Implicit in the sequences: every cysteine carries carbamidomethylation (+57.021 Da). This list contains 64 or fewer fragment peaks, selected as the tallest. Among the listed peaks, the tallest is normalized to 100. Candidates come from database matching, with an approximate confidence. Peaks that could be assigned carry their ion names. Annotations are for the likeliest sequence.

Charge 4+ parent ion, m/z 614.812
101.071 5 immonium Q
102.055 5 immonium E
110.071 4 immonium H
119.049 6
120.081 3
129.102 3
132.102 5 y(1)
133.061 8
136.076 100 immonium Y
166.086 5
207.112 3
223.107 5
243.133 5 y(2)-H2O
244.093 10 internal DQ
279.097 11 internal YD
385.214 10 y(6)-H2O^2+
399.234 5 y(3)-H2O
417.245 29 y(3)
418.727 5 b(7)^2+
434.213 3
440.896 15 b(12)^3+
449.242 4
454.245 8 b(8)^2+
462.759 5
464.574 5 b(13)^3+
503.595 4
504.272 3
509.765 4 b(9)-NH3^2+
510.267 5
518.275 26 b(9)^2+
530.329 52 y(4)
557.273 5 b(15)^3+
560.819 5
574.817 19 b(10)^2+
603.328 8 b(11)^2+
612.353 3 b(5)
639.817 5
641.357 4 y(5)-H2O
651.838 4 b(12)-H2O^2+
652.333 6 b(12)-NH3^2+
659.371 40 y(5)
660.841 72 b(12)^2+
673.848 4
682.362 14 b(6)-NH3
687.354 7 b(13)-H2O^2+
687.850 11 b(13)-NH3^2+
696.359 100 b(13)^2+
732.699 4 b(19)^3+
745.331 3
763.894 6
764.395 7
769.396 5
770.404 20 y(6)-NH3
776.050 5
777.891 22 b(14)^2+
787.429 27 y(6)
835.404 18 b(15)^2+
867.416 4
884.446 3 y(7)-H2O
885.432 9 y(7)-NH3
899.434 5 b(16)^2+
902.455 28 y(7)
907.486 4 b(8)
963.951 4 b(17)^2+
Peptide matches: {"RQKQASHAQLGDAYDQEIREL": "99%"}
PTMs: none
Elemental formula: C103H166N34O36
Calculated monoisotopic mass: 2455.2204 Da
Bonds covered: 15 of 20
Source protein: Neurofilament medium polypeptide (NEFM, P07197)
Species: Homo sapiens
Observed mass: 2455.219 Da
Order not shown by the fragments: R1-A5, S6-H7

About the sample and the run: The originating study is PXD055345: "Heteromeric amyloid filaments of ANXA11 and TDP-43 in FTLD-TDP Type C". Organism: Homo sapiens. Proteins were digested with chymotrypsin. Setup: Q Exactive Plus, HCD.